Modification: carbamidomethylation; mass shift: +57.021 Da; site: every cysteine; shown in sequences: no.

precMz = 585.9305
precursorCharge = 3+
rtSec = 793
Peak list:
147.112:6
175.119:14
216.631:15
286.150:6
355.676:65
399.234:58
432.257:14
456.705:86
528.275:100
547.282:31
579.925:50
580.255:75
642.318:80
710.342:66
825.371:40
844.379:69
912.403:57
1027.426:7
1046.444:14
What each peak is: y1 +K 147.112; y3 +RE 432.257; y3++ 216.631; y4 +D 547.282; y5 +Y 710.342; y5++ 355.676; y6 +D 825.371; y7 +S 912.403; y7++ 456.705; y8 +D 1027.426; b2 +RE 286.150; b3 +I 399.234; b4 +E 528.275; b5 +N 642.318; b7 +SD 844.379; b9 +SD 1046.444; precursor-H2O+++ 579.925; precursor-NH3+++ 580.255
Peptide candidates:
#1 REIENSDSDYDREK, probability 99%
Monoisotopic mass: 1754.7707 Da
Explained intensity: 98%
Cleavages seen: 11 of 13
Order not shown by the fragments: R1-E2, R12-E13

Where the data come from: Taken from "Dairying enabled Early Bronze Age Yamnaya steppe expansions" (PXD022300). Ancient dental calculus from individuals of the western Eurasian steppe, from the Eneolithic to the Late Bronze Age, was analysed by shotgun palaeoproteomics. The aim was to detect dietary milk proteins and their animal source, and to test whether dairying began at the start of the Early Bronze Age. Each run is one individual's calculus extract. Sample details: organism: Homo sapiens; material: dental calculus (ancient). The peptides come from proteins digested with trypsin. The experiment used Q Exactive HF as its mass spectrometer.